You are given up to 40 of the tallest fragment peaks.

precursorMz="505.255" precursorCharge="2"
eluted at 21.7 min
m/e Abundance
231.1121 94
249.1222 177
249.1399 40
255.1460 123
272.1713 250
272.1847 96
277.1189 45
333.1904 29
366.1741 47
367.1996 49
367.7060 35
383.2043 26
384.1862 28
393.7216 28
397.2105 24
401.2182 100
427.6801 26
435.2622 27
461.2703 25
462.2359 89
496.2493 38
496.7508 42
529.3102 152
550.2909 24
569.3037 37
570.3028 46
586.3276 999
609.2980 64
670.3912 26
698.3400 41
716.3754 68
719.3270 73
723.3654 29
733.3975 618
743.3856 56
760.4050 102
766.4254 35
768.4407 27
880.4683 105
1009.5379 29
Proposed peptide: EFFGKEPR (confidence 99%)
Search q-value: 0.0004
Protein match: Chaperone protein DnaK (dnaK, P0A6Z0)
Protein's organism: Escherichia coli
Specificity: one end was not made by the enzyme
Annotation:
272.1713	y2
401.2182	y3
529.3102	y4
586.3276	y5
733.3975	y6
367.1996	y6^2+
880.4683	y7
277.1189	b2
609.2980	b5
255.1460	y2-NH3
383.2043	y3-H2O
384.1862	y3-NH3
569.3037	y5-NH3
716.3754	y6-NH3
249.1222	a2
496.2493	precursor-H2O^2+
496.7508	precursor-NH3^2+
333.1904	int(FGK)
462.2359	int(FGKE)

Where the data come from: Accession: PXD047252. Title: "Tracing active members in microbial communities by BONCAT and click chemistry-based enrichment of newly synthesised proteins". Species in the dataset: Saccharomyces cerevisiae and Escherichia coli str. K-12 substr. W3110. Sample details: extract: newly synthesised protein eluate (amino acid-blocked streptavidin beads). Enzymatic digestion was performed using trypsin. The instrument in this experiment was Bruker Daltonics timsTOF series.